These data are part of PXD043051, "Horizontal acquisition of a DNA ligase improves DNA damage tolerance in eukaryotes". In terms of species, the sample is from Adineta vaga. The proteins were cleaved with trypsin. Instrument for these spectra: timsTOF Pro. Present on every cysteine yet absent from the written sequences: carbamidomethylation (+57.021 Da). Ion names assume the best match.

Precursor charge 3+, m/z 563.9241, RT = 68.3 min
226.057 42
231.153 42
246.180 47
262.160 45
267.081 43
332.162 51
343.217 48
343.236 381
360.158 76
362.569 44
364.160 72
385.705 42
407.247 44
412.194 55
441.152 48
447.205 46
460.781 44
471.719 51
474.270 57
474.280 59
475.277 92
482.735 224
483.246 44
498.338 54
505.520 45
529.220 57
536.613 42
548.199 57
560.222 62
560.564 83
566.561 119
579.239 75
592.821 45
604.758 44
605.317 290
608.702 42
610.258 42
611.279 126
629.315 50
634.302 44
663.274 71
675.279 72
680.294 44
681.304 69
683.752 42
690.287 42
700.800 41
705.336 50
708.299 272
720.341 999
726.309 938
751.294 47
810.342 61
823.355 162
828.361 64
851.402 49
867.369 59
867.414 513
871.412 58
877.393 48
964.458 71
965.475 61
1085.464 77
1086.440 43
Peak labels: 246.180 y2, 343.236 y3, 474.270 y4, 605.317 y5, 720.341 y6, 867.414 y7, 964.458 y8, 482.735 y8²⁺, 611.279 b5, 726.309 b6, 823.355 b7, 1085.464 b9, 708.299 b6-H2O, 360.158 int(DPF)
Call: FKGYDDPFDMMPVK
Certainty: almost certain, 99%
Could also be: none close
Modified residues: none | Chemical formula: C78H112N16O22S2 | Calculated monoisotopic mass: 1688.7579 Da | Error: -4.4 ppm | Intensity explained: 61% | Cleavages seen: 8 of 13 | Precursor neutral mass: 1688.750 Da